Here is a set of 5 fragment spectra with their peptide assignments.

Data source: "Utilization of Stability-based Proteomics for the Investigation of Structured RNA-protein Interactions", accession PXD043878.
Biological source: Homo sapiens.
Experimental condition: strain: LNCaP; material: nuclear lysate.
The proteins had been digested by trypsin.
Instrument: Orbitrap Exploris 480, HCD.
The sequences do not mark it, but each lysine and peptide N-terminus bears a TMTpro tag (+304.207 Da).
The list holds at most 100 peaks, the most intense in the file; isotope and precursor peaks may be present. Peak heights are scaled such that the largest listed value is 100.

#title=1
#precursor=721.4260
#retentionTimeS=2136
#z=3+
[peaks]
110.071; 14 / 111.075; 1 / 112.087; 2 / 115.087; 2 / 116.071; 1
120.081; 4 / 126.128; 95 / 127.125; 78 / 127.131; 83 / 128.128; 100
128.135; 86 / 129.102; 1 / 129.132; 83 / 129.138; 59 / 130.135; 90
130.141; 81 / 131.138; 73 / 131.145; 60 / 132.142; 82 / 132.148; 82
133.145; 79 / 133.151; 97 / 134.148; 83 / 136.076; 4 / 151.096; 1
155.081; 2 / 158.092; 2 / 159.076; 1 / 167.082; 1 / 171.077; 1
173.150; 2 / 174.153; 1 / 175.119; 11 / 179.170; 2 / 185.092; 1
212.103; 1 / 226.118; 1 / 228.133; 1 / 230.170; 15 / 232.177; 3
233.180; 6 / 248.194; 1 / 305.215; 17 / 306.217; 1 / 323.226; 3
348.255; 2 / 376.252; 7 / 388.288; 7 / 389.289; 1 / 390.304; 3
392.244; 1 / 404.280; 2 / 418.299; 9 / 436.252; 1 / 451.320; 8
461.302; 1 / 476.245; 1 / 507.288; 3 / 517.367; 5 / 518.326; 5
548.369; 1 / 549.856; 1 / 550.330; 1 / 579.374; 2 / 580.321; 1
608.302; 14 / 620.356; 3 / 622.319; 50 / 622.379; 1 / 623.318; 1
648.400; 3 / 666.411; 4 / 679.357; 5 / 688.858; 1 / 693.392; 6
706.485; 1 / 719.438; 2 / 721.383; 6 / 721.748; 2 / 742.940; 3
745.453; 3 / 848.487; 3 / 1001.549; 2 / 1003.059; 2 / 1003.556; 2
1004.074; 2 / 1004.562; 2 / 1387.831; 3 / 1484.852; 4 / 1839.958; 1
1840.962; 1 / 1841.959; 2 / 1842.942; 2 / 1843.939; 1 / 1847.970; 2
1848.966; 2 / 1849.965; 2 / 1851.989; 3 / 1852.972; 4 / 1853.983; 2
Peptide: LVMAESEKSQK [probable]
Peak annotations: tag reporter 126.128, tag reporter 127.125, tag reporter 127.131, tag reporter 128.128, tag reporter 128.135, tag reporter 129.132, tag reporter 129.138, tag reporter 130.135, tag reporter 130.141, tag reporter 131.138, tag reporter 131.145, tag reporter 132.142, tag reporter 132.148, tag reporter 133.145, tag reporter 133.151, tag reporter 134.148, cleaved tag 305.215, cleaved tag 13C 306.217, a1 390.304, b1 418.299, y1 451.320, b2 517.367, y4^2+ 549.856, y2 579.374, b3 648.400, y3 666.411, b4 719.438, b5 848.487

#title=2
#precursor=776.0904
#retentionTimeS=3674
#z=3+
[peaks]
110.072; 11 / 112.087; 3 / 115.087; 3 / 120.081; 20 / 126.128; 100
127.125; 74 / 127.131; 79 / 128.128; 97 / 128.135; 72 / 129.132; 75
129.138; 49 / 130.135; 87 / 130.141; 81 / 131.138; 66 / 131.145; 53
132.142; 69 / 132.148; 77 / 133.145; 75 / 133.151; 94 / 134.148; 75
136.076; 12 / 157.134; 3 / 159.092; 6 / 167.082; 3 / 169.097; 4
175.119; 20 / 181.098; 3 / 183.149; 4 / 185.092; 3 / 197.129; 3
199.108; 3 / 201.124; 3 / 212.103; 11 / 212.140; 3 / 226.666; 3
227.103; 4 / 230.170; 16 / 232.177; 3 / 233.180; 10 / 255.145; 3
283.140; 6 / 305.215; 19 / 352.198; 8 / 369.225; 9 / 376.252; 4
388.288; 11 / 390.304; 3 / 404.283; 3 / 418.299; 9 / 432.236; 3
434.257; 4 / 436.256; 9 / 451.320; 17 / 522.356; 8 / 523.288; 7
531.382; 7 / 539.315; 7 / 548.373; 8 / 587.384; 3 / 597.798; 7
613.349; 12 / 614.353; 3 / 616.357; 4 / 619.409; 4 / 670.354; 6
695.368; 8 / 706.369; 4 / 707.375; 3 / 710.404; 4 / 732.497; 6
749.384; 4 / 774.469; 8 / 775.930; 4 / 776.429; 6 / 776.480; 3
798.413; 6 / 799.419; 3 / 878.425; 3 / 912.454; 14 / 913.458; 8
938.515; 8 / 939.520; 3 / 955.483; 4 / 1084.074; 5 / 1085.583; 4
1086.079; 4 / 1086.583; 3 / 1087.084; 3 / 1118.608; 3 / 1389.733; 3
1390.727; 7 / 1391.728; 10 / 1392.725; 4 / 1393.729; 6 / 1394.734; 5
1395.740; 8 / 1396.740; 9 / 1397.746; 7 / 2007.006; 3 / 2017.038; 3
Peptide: MSPEELASKELAAWR [probable]
Peak annotations: R-NH3 immonium 112.087, tag reporter 126.128, tag reporter 127.125, tag reporter 127.131, tag reporter 128.128, tag reporter 128.135, tag reporter 129.132, tag reporter 129.138, tag reporter 130.135, tag reporter 130.141, tag reporter 131.138, tag reporter 131.145, tag reporter 132.142, tag reporter 132.148, tag reporter 133.145, tag reporter 133.151, tag reporter 134.148, W immonium 159.092, y1 175.119, cleaved tag 305.215, y3 432.236, b1 436.256, b2 523.288, y5 616.357, b4 749.384, b5 878.425

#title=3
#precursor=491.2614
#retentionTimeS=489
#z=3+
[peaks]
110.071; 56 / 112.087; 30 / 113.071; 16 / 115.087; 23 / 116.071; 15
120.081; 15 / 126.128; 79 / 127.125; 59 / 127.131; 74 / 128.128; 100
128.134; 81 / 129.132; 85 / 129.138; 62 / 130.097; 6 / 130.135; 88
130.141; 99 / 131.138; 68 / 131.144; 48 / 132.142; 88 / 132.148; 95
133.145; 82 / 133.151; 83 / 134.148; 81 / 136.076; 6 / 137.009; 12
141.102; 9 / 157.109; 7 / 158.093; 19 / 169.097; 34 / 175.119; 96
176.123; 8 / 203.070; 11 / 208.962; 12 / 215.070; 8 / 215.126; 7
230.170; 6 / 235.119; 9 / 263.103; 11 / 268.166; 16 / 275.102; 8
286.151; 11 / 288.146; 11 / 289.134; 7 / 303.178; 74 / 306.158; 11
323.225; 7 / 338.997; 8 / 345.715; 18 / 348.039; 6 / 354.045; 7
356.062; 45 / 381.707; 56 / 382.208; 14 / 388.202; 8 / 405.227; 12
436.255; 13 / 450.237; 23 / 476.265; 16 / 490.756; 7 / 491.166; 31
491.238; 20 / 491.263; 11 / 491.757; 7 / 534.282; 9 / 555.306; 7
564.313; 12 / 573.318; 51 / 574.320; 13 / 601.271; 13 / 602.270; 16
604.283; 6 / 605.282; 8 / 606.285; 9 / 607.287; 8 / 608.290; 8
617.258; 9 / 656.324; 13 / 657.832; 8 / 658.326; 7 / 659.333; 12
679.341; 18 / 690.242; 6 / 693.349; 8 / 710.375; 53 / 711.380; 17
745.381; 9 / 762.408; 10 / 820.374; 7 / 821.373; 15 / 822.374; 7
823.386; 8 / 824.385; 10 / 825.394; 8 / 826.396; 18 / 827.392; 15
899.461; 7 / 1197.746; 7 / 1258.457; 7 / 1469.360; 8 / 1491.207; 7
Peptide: RGEDHPAVMR [confident]
Peak annotations: H immonium 110.071, R-NH3 immonium 112.087, tag reporter 126.128, tag reporter 127.125, tag reporter 127.131, tag reporter 128.128, tag reporter 128.134, tag reporter 129.132, tag reporter 129.138, tag reporter 130.135, tag reporter 130.141, tag reporter 131.138, tag reporter 131.144, tag reporter 132.142, tag reporter 132.148, tag reporter 133.145, tag reporter 133.151, tag reporter 134.148, y1-H2O 157.109, y1-NH3 158.093, y1 175.119, y1 13C 176.123, int(PAV) 268.166, y2-NH3 289.134, y2 306.158, b4^2+ 381.707, b4^2+ 13C 382.208, y3-NH3 388.202, y3 405.227, b5^2+ 450.237, y4 476.265, prec^3+ 491.263, b7^2+ 534.282, y5 573.318, y5 13C 574.320, y6-NH3 693.349, y6 710.375, y6 13C 711.380, b4-NH3 745.381, b4 762.408, b5 899.461

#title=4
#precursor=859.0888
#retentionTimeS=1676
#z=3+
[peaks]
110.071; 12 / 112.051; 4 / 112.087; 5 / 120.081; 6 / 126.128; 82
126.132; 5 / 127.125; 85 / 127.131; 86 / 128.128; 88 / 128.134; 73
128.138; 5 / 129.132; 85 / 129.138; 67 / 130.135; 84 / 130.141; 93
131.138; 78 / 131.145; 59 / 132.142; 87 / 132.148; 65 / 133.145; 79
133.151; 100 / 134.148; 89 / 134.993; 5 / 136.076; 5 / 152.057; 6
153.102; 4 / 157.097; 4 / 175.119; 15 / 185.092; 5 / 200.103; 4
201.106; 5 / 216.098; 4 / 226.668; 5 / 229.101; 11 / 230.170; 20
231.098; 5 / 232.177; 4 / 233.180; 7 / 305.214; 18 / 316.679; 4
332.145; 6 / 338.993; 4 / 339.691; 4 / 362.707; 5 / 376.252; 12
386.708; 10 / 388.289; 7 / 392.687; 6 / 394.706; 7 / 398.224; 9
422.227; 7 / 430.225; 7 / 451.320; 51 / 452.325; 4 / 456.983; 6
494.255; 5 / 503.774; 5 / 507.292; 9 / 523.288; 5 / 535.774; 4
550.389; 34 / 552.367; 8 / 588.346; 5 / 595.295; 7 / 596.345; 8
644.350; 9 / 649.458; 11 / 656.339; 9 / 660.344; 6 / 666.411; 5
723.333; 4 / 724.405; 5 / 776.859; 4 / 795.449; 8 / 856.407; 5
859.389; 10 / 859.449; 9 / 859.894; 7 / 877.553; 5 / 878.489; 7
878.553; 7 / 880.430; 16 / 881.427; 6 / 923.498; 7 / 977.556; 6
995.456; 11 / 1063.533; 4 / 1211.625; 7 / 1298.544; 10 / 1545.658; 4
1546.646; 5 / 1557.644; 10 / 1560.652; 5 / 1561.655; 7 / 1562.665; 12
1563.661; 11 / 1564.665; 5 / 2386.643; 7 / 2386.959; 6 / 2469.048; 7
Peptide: AM[+15.9949]HQAQTM[+15.9949]EGCSSPMVVK [probable]
Peak annotations: H immonium 110.071, tag reporter 126.128, tag reporter 126.132, tag reporter 127.125, tag reporter 127.131, tag reporter 128.128, tag reporter 128.134, tag reporter 128.138, tag reporter 129.132, tag reporter 129.138, tag reporter 130.135, tag reporter 130.141, tag reporter 131.138, tag reporter 131.145, tag reporter 132.142, tag reporter 132.148, tag reporter 133.145, tag reporter 133.151, tag reporter 134.148, cleaved tag 305.214, b1 376.252, b4^2+ 394.706, b5^2+ 430.225, y1 451.320, y1 13C 452.325, b6^2+ 494.255, b2 523.288, b7-H2O^2+ 535.774, y2 550.389, b3-CH4SO 596.345, y3 649.458, b3 660.344, b4-CH4SO 724.405, b5-CH4SO 795.449, y5 877.553, b6-CH4SO 923.498

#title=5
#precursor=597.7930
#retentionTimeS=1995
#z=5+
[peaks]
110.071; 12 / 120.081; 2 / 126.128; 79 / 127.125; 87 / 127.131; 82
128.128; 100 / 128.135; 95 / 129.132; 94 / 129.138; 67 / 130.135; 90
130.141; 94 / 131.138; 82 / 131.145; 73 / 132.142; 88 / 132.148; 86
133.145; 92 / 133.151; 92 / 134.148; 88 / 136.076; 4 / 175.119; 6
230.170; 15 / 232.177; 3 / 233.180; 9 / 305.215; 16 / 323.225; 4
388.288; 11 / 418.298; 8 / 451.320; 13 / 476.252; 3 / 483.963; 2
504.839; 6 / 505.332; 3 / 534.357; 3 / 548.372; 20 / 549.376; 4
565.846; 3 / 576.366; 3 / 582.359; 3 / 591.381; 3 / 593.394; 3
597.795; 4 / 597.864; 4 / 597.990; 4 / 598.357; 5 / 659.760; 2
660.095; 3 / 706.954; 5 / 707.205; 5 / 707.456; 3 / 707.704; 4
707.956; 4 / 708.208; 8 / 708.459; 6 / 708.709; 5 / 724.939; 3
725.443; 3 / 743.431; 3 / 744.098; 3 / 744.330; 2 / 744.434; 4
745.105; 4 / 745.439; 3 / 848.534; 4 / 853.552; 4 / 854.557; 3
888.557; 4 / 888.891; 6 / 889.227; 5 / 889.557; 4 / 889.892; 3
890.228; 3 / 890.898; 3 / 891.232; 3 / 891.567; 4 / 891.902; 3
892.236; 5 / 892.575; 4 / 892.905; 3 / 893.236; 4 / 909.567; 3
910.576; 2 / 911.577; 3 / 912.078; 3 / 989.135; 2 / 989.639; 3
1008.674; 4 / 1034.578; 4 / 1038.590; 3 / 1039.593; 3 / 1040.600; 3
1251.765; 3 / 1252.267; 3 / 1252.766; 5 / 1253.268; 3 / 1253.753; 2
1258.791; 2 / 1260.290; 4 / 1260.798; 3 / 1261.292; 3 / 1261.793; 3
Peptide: LSAKPPAKVEAKPK [confident]
Peak annotations: tag reporter 126.128, tag reporter 127.125, tag reporter 127.131, tag reporter 128.128, tag reporter 128.135, tag reporter 129.132, tag reporter 129.138, tag reporter 130.135, tag reporter 130.141, tag reporter 131.138, tag reporter 131.145, tag reporter 132.142, tag reporter 132.148, tag reporter 133.145, tag reporter 133.151, tag reporter 134.148, cleaved tag 305.215, b1 418.298, y1 451.320, b4^2+ 504.839, b2 505.332, y2 548.372, y2 13C 549.376, b3 576.366, y5-NH3^2+ 582.359, int(SAK) 591.381, prec^5+ 597.795, y10^3+ 659.760, y10^3+ 13C 660.095, b8^2+ 853.552, y10^2+ 989.135, y10^2+ 13C 989.639, b4 1008.674, b13-H2O^2+ 1258.791